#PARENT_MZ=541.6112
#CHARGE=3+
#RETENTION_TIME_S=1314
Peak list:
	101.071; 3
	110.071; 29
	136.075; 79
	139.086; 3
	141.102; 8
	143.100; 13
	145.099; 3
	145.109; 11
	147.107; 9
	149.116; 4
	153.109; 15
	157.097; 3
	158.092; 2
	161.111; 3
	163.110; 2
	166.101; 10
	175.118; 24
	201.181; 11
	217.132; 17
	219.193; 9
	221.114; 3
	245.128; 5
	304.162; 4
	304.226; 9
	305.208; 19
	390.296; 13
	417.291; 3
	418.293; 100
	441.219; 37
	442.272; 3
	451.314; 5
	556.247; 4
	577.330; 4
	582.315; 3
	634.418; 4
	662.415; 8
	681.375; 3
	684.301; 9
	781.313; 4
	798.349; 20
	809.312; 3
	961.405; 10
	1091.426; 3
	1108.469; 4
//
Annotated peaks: 175.118 -> y1; 304.162 -> y2; 441.219 -> y3; 221.114 -> y3²⁺; 556.247 -> y4; 684.301 -> y5; 798.349 -> y6; 961.405 -> y7; 1108.469 -> y8; 418.293 -> b1; 662.415 -> b3; 158.092 -> y1-NH3; 781.313 -> y6-NH3; 390.296 -> a1; 634.418 -> a3; 217.132 -> internal-PF-CO; 245.128 -> internal-PF; 101.071 -> imm(Q); 110.071 -> imm(H); 136.075 -> imm(Y)
Interpretation: (+304.21)-LPFYNQDHER [0.99]
Chemical formula: C66[13C]7H107N20[15N]O21
Observed mass: 1621.812 Da

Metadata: For digestion, trypsin was used. For these measurements the instrument was Q Exactive.